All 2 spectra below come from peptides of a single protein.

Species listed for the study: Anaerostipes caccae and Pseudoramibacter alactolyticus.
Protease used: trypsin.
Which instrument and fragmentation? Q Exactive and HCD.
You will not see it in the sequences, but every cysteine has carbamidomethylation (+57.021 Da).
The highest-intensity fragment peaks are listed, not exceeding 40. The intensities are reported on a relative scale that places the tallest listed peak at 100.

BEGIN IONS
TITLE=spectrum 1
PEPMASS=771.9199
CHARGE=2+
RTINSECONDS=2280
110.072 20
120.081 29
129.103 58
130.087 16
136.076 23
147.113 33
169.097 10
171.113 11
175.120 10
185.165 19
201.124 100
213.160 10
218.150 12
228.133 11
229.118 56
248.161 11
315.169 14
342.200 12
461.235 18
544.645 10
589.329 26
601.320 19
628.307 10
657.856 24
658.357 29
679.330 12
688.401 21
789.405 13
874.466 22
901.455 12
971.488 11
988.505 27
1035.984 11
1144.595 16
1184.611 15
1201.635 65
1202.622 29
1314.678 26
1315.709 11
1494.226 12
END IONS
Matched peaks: y1 147.11; y2 218.15; y4 461.24; y5 589.33; y6 688.40; y7 874.47; y8 988.51; y10 1144.60; y11 1201.64; y11(2+) 601.32; y12(2+) 657.86; b2 229.12; b3 342.20; y1-H2O 129.10; y1-NH3 130.09; y3-NH3 315.17; y8-NH3 971.49; y11-NH3 1184.61; a2 201.12; internal IG 171.11; internal IGG 228.13; y12(2+)+i 658.36
Possible peptides:
1. DIIGGVNWVKENAK	confident, 99%

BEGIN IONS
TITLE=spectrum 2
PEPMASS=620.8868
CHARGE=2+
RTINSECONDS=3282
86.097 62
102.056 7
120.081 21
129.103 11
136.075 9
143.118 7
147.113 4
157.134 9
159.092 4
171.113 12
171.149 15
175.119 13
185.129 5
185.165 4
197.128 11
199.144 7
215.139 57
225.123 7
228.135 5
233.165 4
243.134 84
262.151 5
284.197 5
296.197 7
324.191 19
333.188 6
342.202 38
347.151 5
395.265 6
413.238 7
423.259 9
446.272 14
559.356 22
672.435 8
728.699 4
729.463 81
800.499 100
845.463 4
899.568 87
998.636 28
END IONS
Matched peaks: y1 175.12; y2 262.15; y3 333.19; y4 446.27; y5 559.36; y6 672.44; y7 729.46; y8 800.50; y9 899.57; y10 998.64; b2 243.13; b3 342.20; b2-H2O 225.12; b3-H2O 324.19; b4-H2O 423.26; a1 102.06; a2 215.14; internal VA-CO 143.12; internal LA-CO 157.13; internal VA 171.11; internal VV-CO 171.15; internal LA 185.13; internal VV 199.14; internal VAG 228.14; internal GLL 284.20; immonium L/I 86.10
Possible peptides:
1. ELVVAGLLLASR	confident, 99%

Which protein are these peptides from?
D-3-phosphoglycerate dehydrogenase (pdxB, B0MCE6, Anaerostipes caccae).

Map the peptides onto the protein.
ELVVAGLLLASR (88-99), DIIGGVNWVKENAK (100-113).

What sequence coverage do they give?
Together they cover 26 out of 386 residues (7%).